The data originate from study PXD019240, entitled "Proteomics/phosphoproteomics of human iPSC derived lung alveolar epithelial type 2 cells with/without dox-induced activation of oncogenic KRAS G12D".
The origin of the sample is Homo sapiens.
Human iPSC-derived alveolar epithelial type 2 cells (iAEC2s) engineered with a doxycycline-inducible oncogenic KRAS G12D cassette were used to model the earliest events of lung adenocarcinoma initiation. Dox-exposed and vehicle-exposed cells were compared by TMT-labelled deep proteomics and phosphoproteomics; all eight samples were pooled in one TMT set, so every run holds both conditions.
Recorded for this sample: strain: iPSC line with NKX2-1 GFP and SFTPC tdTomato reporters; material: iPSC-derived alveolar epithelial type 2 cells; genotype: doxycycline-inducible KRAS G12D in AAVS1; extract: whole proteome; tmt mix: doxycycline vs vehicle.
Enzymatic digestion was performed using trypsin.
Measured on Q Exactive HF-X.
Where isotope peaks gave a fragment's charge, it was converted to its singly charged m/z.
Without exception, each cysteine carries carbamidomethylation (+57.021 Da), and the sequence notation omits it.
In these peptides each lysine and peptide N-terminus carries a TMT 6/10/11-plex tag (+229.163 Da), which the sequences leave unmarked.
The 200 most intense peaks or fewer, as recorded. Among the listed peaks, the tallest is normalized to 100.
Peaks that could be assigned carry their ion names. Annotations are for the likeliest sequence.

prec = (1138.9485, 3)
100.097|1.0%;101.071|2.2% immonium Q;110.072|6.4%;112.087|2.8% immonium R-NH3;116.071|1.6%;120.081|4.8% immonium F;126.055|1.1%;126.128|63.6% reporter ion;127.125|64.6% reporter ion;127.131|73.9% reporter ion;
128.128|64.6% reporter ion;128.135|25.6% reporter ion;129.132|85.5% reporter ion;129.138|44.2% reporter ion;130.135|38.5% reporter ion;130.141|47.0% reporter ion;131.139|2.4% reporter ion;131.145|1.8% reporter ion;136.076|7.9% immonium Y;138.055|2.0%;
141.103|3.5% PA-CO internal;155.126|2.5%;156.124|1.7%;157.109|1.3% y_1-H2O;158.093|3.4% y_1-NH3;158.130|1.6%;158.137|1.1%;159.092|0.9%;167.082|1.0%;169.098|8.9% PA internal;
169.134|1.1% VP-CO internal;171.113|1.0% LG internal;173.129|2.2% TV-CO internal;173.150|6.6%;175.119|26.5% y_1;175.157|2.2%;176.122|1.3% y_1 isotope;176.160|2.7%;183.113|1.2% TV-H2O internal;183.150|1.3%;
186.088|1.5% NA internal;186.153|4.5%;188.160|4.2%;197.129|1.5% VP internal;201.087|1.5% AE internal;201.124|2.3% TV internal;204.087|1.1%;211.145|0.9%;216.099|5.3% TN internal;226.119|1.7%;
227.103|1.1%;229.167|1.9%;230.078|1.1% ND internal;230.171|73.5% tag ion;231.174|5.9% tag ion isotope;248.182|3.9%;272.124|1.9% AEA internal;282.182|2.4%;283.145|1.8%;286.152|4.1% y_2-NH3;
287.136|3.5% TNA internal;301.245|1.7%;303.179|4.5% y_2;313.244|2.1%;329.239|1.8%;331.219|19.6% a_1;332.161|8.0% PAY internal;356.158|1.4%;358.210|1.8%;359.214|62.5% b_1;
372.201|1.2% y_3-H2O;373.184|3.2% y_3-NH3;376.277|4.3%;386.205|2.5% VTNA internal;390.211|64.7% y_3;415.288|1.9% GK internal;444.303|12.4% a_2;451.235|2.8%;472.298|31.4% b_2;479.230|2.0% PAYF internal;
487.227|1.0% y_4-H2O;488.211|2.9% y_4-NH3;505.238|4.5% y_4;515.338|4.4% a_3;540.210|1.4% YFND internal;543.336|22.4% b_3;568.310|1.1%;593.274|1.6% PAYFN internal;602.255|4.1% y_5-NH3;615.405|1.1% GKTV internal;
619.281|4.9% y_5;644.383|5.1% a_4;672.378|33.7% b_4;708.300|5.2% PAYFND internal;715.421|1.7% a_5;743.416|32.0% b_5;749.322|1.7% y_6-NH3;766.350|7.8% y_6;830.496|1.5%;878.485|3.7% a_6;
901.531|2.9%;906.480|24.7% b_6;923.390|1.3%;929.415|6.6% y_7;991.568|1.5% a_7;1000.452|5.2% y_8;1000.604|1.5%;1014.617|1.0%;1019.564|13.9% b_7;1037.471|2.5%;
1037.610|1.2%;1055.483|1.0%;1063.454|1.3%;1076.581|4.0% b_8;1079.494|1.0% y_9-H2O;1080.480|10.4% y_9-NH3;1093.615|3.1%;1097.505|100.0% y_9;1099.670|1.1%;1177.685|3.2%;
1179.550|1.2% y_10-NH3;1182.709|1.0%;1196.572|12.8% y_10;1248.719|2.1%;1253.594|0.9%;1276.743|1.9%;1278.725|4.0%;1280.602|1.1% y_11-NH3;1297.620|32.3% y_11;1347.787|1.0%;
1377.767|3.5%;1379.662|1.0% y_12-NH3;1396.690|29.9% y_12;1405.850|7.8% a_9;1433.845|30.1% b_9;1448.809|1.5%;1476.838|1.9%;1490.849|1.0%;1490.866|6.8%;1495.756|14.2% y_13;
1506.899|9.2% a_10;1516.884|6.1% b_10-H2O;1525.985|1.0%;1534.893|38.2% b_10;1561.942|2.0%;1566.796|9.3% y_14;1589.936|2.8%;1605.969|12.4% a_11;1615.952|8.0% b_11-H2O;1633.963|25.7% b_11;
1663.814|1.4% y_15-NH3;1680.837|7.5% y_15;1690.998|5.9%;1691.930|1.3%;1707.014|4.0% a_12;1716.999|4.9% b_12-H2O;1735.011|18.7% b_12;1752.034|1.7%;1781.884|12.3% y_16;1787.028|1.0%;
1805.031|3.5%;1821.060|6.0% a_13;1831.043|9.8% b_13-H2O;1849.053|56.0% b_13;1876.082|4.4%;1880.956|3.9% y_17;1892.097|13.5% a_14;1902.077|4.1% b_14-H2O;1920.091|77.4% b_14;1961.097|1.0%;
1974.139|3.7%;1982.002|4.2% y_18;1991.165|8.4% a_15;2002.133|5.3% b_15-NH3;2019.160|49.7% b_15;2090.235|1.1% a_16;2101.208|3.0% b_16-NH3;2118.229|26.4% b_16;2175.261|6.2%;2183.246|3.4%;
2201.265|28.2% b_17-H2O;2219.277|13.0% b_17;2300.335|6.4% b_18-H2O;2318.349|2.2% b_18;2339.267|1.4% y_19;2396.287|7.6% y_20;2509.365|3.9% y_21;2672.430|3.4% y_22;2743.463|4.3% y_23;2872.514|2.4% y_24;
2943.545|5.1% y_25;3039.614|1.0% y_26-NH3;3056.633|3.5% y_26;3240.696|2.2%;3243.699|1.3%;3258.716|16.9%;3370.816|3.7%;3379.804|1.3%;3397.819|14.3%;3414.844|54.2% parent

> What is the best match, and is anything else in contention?
EIAEAYLGKTVTNAVVTVPAYFNDSQR
ID confidence: 0.99
Runners-up: none

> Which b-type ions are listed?
b1, b2, b3, b4, b5, b6, b7, b8, b9, b10, b11, b12, b13, b14, b15, b16, b17 and b18.

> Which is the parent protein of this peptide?
Heat shock cognate 71 kDa protein (HSPA8, P11142), residues 129 to 155.

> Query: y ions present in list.
y1, y2, y3, y4, y5, y6, y7, y8, y9, y10, y11, y12, y13, y14, y15, y16, y17, y18, y19, y20, y21, y22, y23, y24, y25 and y26.

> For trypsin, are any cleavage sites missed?
After K9; 1 in total.